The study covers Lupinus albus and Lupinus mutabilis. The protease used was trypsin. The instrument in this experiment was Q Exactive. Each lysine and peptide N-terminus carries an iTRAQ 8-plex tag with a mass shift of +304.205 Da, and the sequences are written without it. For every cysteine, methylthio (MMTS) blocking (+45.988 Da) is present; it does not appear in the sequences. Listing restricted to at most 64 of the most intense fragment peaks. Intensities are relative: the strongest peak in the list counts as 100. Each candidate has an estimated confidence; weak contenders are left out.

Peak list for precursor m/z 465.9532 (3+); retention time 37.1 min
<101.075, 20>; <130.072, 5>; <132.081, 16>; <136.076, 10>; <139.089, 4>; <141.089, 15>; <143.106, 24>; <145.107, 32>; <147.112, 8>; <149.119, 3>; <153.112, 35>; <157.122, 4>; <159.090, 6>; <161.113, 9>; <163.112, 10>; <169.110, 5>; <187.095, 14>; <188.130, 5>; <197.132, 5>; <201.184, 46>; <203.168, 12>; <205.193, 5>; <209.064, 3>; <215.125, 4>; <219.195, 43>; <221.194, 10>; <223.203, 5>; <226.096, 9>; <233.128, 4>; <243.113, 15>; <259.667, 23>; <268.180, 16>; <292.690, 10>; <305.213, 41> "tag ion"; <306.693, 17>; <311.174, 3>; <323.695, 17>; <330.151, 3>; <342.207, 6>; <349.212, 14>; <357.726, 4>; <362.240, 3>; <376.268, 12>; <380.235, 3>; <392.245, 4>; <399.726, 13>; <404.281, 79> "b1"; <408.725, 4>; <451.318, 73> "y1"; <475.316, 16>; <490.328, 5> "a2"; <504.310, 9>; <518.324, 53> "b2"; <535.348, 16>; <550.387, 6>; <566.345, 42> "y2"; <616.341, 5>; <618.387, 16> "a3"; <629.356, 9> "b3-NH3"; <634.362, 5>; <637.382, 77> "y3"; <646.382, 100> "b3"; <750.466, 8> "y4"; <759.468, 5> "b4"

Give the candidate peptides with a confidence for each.
1. VNQIADK: 0.99

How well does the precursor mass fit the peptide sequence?
We calculate m/z 465.9520, so the error is +2.5 ppm.

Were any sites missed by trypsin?
Zero missed sites.